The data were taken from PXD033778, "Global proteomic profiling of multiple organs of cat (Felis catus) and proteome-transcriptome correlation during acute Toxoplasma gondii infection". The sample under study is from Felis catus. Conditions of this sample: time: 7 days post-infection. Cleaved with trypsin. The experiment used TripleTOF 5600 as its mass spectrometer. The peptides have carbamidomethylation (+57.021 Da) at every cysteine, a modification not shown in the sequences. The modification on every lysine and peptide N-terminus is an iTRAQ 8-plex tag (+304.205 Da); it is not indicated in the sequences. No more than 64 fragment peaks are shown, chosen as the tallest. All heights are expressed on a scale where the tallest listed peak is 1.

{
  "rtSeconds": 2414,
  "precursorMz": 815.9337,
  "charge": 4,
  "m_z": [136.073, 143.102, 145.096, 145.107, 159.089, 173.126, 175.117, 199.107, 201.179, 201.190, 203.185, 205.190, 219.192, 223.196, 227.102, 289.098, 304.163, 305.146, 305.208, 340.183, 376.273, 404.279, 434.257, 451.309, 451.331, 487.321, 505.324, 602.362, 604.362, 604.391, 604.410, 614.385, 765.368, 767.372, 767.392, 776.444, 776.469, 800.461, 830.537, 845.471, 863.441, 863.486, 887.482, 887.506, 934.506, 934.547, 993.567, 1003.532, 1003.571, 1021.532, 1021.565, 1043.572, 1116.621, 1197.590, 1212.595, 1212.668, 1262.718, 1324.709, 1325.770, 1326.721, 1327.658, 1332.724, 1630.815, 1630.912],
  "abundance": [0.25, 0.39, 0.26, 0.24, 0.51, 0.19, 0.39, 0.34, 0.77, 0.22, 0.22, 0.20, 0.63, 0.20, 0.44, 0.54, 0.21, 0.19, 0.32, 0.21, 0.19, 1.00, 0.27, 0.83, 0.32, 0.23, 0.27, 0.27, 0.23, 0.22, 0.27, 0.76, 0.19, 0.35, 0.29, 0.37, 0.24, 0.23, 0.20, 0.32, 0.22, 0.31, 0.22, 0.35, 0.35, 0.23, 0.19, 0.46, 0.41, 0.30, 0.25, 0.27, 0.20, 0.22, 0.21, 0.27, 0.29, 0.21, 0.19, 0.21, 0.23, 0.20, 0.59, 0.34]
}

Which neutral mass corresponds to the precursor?
Mass (neutral) 3259.706 Da, computed as (m/z − 1.00728) × 4.

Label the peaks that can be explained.
mz,ion
451.309,y1
614.385,y2
800.461,y3
887.482,y4
1043.572,y6
404.279,b1
505.324,b2
604.391,b3
776.444,b5
863.486,b6
934.506,b7
1021.532,b8
487.321,b2-H2O
845.471,b6-H2O
1003.532,b8-H2O
1116.621,b9-H2O
340.183,int(PEI)
136.073,Imm-Y
159.089,Imm-W
305.208,whole tag

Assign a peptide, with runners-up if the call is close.
VTVGDSASLQCQVAGTPEIGVSWYK, 99%

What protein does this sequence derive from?
Titin (TTN, A0ABI8A553), residues 9204 to 9228.

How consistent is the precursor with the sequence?
The theoretical value, m/z 815.9325, yields a relative error of +1.5 ppm.

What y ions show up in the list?
y1, y2, y3, y4 and y6.

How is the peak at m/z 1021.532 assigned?
m/z 1021.532 corresponds to b8, i.e. the first 8 residues (VTVGDSAS), charge 1+.